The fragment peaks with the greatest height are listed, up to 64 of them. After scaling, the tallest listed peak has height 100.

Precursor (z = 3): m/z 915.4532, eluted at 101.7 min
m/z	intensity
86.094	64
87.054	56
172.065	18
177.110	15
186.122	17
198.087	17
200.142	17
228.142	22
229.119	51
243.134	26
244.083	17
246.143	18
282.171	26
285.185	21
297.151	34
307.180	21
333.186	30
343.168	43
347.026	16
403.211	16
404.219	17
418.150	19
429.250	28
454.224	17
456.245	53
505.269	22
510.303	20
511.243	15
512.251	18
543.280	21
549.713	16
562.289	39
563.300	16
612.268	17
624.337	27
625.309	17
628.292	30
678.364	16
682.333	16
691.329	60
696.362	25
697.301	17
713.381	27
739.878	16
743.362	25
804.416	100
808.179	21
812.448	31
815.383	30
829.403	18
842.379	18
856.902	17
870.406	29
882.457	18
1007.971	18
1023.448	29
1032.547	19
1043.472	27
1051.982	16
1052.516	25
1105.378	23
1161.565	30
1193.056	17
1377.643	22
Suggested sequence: DLNLSVAVDDLNVTNEDIIEGTASAR (near certain, 99%)
PTMs: none
Calculated mass: 2743.3512 Da
Backbone bonds with an ion: 13 of 25
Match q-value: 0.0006
Protein match: PGF-CTERM sorting domain-containing protein (HFX_2459, I3R7D4)
Location: 322-347
Species: Haloferax mediterranei
Measured neutral mass: 2743.338 Da
Annotation:
804.42 y8
86.09 imm. L/I
691.33 y7
87.05 imm. N
456.25 b4
229.12 b2
562.29 y6
812.45 b8
1161.57 y11
333.19 y3
624.34 b6-18
713.38 b7
696.36 b7-17
505.27 y5
543.28 b5
1032.55 y10
1007.97 y19-17(2+)
625.31 b6-17
404.22 y4

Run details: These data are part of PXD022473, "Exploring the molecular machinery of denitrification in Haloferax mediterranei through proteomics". Species sampled: Haloferax mediterranei ATCC 33500. Digest: trypsin. Fragmentation | CID.